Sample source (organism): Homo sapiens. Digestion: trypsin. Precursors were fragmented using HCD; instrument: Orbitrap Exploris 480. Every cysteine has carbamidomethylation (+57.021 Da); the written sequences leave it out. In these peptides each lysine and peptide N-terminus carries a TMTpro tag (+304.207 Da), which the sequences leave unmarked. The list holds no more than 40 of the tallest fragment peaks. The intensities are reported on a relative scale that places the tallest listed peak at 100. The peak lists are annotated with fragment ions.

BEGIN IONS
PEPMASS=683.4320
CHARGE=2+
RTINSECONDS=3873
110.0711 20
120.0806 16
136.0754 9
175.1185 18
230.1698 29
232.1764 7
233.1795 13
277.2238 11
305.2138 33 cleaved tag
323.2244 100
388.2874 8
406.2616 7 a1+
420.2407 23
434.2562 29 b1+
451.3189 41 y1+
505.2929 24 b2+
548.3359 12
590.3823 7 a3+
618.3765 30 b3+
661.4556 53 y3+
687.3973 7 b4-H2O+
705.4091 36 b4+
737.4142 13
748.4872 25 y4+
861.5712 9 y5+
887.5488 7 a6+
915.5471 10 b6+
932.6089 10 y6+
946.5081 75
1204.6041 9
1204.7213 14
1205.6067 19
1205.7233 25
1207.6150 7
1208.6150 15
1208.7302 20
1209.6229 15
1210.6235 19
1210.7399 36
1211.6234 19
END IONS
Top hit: EALSPIK (weak); or EAISPLK (weak)